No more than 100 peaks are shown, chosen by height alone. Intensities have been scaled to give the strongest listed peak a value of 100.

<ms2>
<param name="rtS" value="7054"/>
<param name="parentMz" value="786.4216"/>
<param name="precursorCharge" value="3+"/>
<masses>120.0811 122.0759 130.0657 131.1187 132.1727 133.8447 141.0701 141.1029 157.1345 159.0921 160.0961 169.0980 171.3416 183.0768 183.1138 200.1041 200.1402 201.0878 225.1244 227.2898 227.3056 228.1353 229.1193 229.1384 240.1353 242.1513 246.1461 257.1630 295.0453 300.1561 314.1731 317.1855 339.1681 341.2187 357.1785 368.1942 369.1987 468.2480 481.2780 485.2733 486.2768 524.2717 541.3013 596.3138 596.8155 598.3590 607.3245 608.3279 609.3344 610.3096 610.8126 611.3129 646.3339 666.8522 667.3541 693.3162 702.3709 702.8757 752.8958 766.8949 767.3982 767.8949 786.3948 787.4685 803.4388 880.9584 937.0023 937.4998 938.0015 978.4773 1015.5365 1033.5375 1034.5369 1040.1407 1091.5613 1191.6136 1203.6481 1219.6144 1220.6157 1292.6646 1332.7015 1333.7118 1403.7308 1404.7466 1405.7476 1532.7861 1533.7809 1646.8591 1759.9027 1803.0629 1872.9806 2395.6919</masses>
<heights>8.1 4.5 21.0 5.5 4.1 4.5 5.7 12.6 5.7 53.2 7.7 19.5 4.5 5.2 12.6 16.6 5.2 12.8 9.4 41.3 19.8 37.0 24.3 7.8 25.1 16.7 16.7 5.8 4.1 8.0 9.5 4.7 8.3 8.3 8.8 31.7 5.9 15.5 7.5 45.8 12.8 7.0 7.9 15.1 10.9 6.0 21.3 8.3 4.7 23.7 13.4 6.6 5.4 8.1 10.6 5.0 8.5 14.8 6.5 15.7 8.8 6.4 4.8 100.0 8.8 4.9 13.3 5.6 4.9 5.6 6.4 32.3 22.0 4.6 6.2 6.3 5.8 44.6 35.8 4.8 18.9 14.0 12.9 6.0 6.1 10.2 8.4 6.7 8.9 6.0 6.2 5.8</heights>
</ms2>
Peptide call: LQVEHPVTEWIAEINLPAAQV
P(correct): 99%
Precursor error: +0.1 ppm
Bond coverage: 13 of 20
Precursor neutral mass: 2356.243 Da
Stretches of unproven order: L1-Q2, E4-H5, P6-V7, T8-E9, I14-N15, P17-A18, Q20-V21
Identified fragments: immonium W = 159.0921, y(5) = 485.2733, b(10) = 1219.6144, y(2)-H2O = 228.1353, b(10) isotope = 1220.6157, b(9) = 1033.5375, internal PAAQ = 368.1942, internal PAA = 240.1353, y(2)-NH3 = 229.1193, b(10)++ = 610.3096, b(9) isotope = 1034.5369, b(5) = 607.3245, internal PA = 169.0980, b(11) = 1332.7015, b(2) = 242.1513, y(2) = 246.1461, internal AQ = 200.1041, b(13)++ = 766.8949, y(5)-NH3 = 468.2480, b(11) isotope = 1333.7118, b(10)++ isotope = 610.8126, b(16)++ = 937.0023, b(12) = 1403.7308, y(5) isotope = 486.2768, internal AE = 201.0878, internal PA-CO = 141.1029, b(11)++ isotope = 667.3541, b(13) = 1532.7861, internal IAE = 314.1731, b(2)-NH3 = 225.1244, b(15) = 1759.9027, internal QVE = 357.1785, b(7) = 803.4388, b(13)++ isotope = 767.3982, b(12)++ = 702.3709, b(13) isotope = 1533.7809, internal QVE-H2O = 339.1681, b(5) isotope = 608.3279, b(3) = 341.2187, b(11)++ = 666.8522, y(3)-NH3 = 300.1561, y(2)-H2O isotope = 229.1384, immonium W isotope = 160.0961, b(10)++ 2nd isotope = 611.3129, b(9)-H2O = 1015.5365, b(13)++ 2nd isotope = 767.8949, a(10) = 1191.6136, b(16) = 1872.9806, y(6) = 598.3590, internal PAAQ isotope = 369.1987, b(16)++ isotope = 937.4998, internal AE-H2O = 183.0768, b(16)++ 2nd isotope = 938.0015, y(3) = 317.1855, b(5) 2nd isotope = 609.3344

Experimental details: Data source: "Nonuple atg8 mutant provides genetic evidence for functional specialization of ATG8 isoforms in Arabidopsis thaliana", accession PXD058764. Source organism: Arabidopsis thaliana. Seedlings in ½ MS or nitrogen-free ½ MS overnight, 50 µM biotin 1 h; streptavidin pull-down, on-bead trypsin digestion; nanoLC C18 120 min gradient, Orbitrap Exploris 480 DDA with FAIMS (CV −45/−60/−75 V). Conditions of this sample: strain: Col-0; material: seedlings, 7-day-old; extract: streptavidin pull-down of biotinylated proteins, on-bead trypsin digest. Proteolysis: trypsin. Data were collected with HCD fragmentation on Orbitrap Exploris 480.